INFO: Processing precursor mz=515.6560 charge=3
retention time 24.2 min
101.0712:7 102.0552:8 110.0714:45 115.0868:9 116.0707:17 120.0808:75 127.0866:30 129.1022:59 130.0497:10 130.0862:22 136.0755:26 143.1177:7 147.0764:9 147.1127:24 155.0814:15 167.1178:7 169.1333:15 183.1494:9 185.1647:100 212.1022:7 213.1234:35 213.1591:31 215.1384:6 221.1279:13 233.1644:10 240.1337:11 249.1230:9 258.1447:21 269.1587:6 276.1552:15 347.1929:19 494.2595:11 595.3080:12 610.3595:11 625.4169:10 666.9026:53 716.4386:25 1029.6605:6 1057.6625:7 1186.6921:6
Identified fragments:
147.11  y1
276.16  y2
347.19  y3
494.26  y4
595.31  y5
610.36  y11²⁺
666.90  y12²⁺
716.44  y13²⁺
213.16  b2
129.10  y1-H2O
130.09  y1-NH3
258.14  y2-H2O
185.16  a2
215.14  internal-IT
221.13  internal-TF-CO
249.12  internal-TF
102.06  imm E
120.08  imm F
Candidate peptides:
  IVIVRAGKITFAEK 99%
Modifications: none
Formula: C72H125N19O18
Precursor error: +0.8 ppm
Bonds covered: 8 of 13
Protein: Transferrin receptor protein 1 (TFRC, P02786)

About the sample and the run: The sample was prepared from Homo sapiens. Experimental condition: strain: EBV-transformed B-lymphoblastoid cell line; material: cells; medium: RPMI with 10% fetal calf serum; extract: HLA-DQ bound peptides, anti-DQ affinity purification and acid elution; method: nano-LC C18, Q Exactive data-dependent acquisition, positive mode. For these spectra the fragmentation method was HCD.